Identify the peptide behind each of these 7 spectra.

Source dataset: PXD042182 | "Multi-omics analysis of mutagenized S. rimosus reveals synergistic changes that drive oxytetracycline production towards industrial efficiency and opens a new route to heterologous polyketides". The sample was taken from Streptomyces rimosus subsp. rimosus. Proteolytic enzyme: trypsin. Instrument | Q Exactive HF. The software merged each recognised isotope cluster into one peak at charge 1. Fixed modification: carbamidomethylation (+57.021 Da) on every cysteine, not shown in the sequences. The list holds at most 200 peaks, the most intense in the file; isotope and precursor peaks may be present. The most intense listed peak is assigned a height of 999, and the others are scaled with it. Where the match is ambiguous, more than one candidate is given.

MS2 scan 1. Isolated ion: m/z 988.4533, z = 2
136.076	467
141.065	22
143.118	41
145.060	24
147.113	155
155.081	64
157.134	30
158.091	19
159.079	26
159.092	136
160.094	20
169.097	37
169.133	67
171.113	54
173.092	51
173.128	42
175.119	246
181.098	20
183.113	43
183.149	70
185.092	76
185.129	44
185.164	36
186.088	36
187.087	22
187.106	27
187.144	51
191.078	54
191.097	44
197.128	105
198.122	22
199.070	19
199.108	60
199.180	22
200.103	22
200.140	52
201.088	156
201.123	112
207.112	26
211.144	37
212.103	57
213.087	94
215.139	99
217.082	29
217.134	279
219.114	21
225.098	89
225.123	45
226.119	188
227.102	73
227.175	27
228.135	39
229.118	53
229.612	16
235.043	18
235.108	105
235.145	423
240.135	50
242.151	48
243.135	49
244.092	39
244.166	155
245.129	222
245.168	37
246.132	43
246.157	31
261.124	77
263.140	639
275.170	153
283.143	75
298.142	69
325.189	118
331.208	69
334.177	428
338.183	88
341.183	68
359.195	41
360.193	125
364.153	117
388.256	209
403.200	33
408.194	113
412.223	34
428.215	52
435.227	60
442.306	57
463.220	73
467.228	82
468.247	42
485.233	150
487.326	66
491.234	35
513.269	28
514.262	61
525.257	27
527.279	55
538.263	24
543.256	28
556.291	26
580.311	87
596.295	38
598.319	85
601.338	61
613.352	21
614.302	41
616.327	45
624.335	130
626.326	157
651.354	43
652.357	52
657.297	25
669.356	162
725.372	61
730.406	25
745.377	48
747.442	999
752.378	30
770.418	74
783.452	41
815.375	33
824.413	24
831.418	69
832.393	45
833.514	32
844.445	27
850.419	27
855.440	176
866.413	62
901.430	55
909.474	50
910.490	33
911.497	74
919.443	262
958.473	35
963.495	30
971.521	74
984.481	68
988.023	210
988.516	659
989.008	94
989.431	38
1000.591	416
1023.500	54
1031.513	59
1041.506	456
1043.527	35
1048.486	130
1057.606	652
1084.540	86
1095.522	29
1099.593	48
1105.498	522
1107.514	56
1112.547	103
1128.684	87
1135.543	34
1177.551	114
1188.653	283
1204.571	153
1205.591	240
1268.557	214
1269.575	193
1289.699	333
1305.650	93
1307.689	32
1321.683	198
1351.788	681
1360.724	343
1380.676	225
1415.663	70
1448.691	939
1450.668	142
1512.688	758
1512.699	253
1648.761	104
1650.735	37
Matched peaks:
1448.691 y12-CH4SO
1512.688 y12
263.140 b2
1105.498 y9
136.076 imm. Y
1041.506 y9-CH4SO
334.177 b3
235.145 a2
919.443 y7
175.119 y1
245.129 b2-H2O
1268.557 y10
855.440 y7-CH4SO
1204.571 y10-CH4SO
1048.486 y8
364.153 int. YAE
408.194 int. PFY
1648.761 y14-CH4SO
338.183 y2
463.220 b4
298.142 int. AEP
984.481 y8-CH4SO
435.227 a4
901.430 y7-H2O
745.377 y5
246.132 b2-H2O isotope
815.375 y6-NH3
158.091 y1-NH3
Best hit: VYAEPFYGESSFLM(+15.99)YR with an M+1 precursor, 0.99

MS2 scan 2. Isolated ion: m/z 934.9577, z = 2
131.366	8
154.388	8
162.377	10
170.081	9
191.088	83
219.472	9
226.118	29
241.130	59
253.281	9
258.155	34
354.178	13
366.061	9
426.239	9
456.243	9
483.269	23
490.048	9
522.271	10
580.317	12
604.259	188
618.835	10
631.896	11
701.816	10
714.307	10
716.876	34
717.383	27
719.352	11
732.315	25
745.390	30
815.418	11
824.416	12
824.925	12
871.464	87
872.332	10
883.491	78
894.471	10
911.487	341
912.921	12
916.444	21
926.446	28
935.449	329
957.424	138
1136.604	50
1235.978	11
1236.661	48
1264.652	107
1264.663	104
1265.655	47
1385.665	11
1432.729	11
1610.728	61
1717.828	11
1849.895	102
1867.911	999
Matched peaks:
1867.911 precursor
911.487 b9
604.259 y7
957.424 y10
1264.652 b12
883.491 a9
1610.728 y17
241.130 b2-NH3
1136.604 b11
1236.661 a12
1265.655 b12 isotope
716.876 b14^2
258.155 b2
745.390 b15^2
226.118 int. PQ
717.383 b14^2 isotope
732.315 y8
483.269 b5
354.178 int. PQQ
580.317 b6
824.416 b17^2
824.925 b17^2 isotope
1385.665 y14
815.418 b17-H2O^2
1717.828 b18-NH3
1432.729 b14
894.471 b9-NH3
714.307 y8-H2O
426.239 b4
456.243 b9^2
Best hit: TRPAGPPPHPQQPAGGTSD with an M+1 precursor, 0.99

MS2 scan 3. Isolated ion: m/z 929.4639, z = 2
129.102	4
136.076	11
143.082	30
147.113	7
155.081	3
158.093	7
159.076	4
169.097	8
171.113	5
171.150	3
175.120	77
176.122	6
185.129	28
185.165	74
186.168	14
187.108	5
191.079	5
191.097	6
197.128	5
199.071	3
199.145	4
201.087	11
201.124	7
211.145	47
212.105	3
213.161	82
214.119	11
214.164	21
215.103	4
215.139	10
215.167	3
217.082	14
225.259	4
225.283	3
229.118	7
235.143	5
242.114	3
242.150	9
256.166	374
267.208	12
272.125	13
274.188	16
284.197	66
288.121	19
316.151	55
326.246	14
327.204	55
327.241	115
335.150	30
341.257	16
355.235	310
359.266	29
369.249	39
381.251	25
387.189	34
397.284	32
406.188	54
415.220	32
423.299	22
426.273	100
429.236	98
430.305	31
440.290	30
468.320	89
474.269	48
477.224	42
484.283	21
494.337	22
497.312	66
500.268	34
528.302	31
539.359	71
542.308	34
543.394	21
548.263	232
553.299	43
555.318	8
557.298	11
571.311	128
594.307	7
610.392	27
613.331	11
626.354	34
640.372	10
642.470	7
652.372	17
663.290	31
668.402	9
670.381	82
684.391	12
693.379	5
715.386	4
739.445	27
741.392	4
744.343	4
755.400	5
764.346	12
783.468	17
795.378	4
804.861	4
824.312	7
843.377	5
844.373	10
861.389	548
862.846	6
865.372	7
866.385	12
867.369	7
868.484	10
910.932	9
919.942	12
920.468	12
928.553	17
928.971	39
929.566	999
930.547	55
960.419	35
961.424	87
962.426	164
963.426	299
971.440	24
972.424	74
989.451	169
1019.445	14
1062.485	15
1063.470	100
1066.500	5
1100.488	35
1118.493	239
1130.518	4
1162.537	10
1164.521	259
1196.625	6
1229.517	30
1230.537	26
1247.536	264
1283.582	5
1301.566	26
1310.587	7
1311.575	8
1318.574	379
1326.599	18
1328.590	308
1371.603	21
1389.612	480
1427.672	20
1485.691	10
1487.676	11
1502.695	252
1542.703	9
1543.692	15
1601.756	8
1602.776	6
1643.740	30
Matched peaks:
861.389 y8
1389.612 y13
1318.574 y12
256.166 b3
355.235 b4
1247.536 y11
1502.695 y14
1118.493 y10
548.263 y5
989.451 y9
327.241 a4
468.320 b5
213.161 int. LV
175.120 y1
185.165 int. LV-CO
972.424 y9-NH3
539.359 b6
284.197 int. ALV
406.188 y3
477.224 y4
928.971 precursor^2
1100.488 y10-H2O
397.284 int. ALVI
663.290 y6
143.082 b2
335.150 y2
1229.517 y11-H2O
185.129 int. AL
610.392 b7
739.445 b8
971.440 y9-H2O
214.164 int. LV isotope
1371.603 y13-H2O
288.121 int. TDA
326.246 int. LVI
186.168 int. LV-CO isotope
217.082 int. TD
272.125 int. AAE
201.087 int. AE
214.119 int. AAA
868.484 b9
844.373 y8-NH3
1601.756 y15
158.093 y1-NH3
176.122 y1 isotope
843.377 y8-H2O
199.071 int. TD-H2O
215.167 int. LV 2nd isotope
Best hit: AALVIAAEEQPTDAAACR with an M+1 precursor, 0.99

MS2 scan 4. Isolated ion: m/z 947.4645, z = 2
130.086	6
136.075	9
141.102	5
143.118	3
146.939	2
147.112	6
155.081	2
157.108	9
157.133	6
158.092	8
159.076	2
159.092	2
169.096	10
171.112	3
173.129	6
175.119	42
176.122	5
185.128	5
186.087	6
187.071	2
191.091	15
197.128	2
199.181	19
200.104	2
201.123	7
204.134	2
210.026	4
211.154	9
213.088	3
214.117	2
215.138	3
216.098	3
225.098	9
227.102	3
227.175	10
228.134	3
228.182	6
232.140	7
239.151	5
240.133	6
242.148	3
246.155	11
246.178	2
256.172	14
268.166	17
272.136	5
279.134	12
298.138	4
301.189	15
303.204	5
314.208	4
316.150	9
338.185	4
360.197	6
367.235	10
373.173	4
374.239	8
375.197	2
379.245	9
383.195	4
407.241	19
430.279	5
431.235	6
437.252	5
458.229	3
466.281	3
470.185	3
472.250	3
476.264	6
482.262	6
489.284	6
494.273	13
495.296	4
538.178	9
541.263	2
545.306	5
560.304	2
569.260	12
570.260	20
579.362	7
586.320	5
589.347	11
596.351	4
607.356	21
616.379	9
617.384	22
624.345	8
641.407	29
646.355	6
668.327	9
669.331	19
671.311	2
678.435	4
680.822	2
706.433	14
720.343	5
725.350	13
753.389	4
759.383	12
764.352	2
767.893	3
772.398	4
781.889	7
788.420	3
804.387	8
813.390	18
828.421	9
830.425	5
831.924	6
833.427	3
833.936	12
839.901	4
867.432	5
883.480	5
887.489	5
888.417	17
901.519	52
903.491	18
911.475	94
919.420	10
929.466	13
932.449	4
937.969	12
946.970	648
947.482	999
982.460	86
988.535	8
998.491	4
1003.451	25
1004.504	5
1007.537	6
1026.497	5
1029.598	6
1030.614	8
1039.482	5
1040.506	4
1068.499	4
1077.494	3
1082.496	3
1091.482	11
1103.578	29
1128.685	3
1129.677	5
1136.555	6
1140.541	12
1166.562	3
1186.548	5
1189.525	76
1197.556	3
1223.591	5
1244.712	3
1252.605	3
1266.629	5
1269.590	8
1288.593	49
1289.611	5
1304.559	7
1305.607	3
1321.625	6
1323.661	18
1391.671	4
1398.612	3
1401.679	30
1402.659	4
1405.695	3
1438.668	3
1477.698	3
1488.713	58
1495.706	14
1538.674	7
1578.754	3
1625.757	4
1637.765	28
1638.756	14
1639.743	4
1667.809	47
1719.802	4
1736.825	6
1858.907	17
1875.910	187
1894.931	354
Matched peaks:
946.970 precursor^2
911.475 y9
982.460 b9
175.119 y1
1637.765 y16
407.241 b4-NH3
1638.756 y16 isotope
256.172 b2
937.969 precursor-H2O^2
1140.541 y11
157.108 y1-H2O
1269.590 y12
158.092 y1-NH3
624.345 b6
232.140 y2
1736.825 y17
228.182 a2
489.284 y5
272.136 y3-NH3
1186.548 b11
867.432 b8
1039.482 b10
176.122 y1 isotope
1026.497 y10
239.151 b2-NH3
753.389 b7
495.296 b5
596.351 a6
1719.802 y17-NH3
472.250 y5-NH3
1398.612 y13
Best hit: RVPAAEENDGFFASLGGR with an M+1 precursor, 0.85

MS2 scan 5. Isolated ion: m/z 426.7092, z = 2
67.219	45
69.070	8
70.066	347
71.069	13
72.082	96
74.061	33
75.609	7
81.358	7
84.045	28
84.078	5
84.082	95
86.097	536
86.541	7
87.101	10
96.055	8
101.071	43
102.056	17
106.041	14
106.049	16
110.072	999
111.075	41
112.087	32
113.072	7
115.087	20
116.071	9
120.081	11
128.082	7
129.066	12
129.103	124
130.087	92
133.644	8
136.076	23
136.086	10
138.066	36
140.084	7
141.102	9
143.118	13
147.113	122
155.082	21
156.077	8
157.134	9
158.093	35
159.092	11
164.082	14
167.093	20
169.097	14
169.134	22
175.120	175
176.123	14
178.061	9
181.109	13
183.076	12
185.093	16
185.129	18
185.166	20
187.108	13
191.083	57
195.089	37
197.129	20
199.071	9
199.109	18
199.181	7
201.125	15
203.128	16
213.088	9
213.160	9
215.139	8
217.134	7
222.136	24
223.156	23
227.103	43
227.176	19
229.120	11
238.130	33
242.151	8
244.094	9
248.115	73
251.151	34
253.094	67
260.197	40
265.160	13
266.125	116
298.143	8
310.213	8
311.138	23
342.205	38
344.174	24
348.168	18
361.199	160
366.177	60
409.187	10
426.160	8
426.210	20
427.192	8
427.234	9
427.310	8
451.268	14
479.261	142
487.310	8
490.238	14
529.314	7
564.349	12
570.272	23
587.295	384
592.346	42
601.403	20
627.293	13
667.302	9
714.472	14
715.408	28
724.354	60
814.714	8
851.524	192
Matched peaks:
110.072 imm. H
587.295 y4
70.066 imm. P
175.120 y1
361.199 y2
266.125 b3
248.115 b3-H2O
724.354 y5
101.071 a2
227.103 int. PE
111.075 imm. H isotope
195.089 int. GH
158.093 y1-NH3
238.130 a3
112.087 imm. R-NH3
84.045 imm. E-H2O
344.174 y2-NH3
570.272 y4-NH3
167.093 int. GH-CO
199.109 int. PE-CO
102.056 imm. E
490.238 y3
176.123 y1 isotope
71.069 imm. P isotope
129.066 b2
159.092 imm. W
Best hit: AGHPEWR, 0.95

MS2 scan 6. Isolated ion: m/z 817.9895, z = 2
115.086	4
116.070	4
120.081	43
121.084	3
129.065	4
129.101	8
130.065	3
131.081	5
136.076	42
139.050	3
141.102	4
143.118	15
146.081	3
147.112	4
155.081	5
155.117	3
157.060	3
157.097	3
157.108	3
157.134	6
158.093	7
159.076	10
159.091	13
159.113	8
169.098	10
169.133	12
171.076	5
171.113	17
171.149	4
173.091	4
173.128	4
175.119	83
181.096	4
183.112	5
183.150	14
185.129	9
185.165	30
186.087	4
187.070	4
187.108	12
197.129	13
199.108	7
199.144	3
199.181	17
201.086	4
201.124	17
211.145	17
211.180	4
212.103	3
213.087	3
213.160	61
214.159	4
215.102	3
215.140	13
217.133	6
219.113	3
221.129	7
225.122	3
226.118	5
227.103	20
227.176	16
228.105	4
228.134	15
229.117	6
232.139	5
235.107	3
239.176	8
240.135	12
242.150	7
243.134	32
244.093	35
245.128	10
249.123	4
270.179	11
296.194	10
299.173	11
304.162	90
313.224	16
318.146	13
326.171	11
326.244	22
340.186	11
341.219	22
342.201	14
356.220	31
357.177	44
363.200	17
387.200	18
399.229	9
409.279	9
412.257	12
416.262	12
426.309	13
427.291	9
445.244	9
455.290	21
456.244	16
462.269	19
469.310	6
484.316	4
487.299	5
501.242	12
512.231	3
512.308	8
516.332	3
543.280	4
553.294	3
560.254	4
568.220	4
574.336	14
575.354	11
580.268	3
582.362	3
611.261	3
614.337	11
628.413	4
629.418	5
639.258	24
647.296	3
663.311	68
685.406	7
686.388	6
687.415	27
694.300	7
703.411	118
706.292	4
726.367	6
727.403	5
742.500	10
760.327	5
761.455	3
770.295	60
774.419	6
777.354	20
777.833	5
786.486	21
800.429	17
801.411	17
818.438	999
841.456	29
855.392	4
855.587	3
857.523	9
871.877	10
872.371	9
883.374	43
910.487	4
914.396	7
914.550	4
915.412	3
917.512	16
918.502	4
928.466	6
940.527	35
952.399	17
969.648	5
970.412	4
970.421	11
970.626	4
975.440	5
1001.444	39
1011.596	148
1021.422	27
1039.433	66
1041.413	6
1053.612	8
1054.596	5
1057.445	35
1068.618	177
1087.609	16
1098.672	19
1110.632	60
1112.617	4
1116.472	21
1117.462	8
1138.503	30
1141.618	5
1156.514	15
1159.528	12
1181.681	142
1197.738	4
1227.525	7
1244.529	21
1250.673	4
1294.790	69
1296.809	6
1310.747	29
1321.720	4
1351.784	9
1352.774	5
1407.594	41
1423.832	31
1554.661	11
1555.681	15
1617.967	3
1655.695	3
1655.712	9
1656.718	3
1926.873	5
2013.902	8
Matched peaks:
1181.681 y11
175.119 y1
1110.632 y10
940.527 y8
841.456 y7
341.219 b4
387.200 y3
171.113 b2
313.224 a4
143.118 a2
501.242 y4
614.337 y5
1351.784 y13
1053.612 y9
158.093 y1-NH3
727.403 y6
761.455 y15^2
157.108 y1-H2O
582.362 b7
Best hit: LGLGIAGLVNILNPDR, 0.90

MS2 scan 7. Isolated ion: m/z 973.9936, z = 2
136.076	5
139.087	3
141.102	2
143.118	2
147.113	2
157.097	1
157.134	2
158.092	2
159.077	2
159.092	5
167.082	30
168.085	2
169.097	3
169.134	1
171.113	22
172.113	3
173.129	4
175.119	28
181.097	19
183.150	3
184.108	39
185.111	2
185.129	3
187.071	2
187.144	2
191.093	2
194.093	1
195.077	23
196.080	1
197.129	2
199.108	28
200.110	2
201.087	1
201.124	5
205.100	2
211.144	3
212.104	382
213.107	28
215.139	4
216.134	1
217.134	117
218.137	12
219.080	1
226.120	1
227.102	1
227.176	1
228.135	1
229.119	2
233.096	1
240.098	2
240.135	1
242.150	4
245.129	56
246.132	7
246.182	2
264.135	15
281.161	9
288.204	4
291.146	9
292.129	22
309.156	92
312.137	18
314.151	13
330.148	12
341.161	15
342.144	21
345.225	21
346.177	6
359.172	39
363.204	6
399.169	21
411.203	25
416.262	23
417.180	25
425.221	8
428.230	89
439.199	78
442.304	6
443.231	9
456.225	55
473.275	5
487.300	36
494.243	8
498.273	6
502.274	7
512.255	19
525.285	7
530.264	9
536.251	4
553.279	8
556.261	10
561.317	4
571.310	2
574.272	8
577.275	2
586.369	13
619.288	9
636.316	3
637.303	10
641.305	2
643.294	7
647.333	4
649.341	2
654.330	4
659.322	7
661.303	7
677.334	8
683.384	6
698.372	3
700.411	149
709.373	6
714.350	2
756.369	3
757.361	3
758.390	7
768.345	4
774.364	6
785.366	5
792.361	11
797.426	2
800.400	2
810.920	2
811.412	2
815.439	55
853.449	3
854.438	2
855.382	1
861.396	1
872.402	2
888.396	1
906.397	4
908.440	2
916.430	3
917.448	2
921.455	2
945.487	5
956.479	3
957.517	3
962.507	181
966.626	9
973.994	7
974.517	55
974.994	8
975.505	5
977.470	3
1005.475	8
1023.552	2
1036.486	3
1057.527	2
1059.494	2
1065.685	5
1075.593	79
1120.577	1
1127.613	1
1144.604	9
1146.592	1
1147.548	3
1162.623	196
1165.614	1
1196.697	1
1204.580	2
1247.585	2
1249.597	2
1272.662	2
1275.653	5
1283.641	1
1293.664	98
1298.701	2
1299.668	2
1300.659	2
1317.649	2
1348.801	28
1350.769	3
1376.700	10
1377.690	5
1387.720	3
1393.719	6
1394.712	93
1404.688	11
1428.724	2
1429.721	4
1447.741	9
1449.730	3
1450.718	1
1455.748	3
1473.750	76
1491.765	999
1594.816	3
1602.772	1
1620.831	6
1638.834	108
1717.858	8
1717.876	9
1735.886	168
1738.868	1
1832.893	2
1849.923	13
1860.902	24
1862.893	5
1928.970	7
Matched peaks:
1491.765 y14
212.104 b2
1162.623 y11
962.507 y9
1735.886 y16
700.411 y7
217.134 int. PF-CO
1638.834 y15
1293.664 y12
1394.712 y13
309.156 b3
428.230 a4
1075.593 y10
439.199 b4-NH3
1473.750 y14-H2O
245.129 int. PF
815.439 y8
456.225 b4
184.108 a2
359.172 int. NPF
487.300 y5
175.119 y1
213.107 b2 isotope
199.108 int. PT
417.180 int. PTMS
195.077 b2-NH3
416.262 y4
292.129 b3-NH3
171.113 int. VA
345.225 y3
181.097 int. PT-H2O
312.137 int. PTM-H2O
586.369 y6
1849.923 y17
218.137 int. PF-CO isotope
330.148 int. PTM
637.303 b6-NH3
1376.700 y13-H2O
443.231 int. PFPT
530.264 int. PTMSI
1717.876 y16-H2O
281.161 a3
291.146 b3-H2O
1144.604 y11-H2O
677.334 int. PTMSIF
574.272 int. PFPTM
553.279 b5
525.285 a5
973.994 precursor^2
246.132 int. PF isotope
661.303 int. PFPTMS
1620.831 y15-H2O
683.384 y7-NH3
346.177 int. FPT
785.366 b7
201.124 int. SI
945.487 y9-NH3
1275.653 y12-H2O
536.251 b5-NH3
288.204 y2
654.330 b6
242.150 int. VAA
768.345 b7-NH3
173.129 int. SI-CO
647.333 y12^2
636.316 b6-H2O
200.110 int. PT isotope
872.402 b8
185.111 a2 isotope
1832.893 y17-NH3
797.426 y8-H2O
158.092 y1-NH3
143.118 int. VA-CO
810.920 y15-H2O^2
1247.585 b11
205.100 int. TM-CO
219.080 int. MS
233.096 int. TM
196.080 b2-NH3 isotope
1602.772 b15
194.093 b2-H2O
Best hit: PNPFPTMSIFDNVAAGLR, 0.99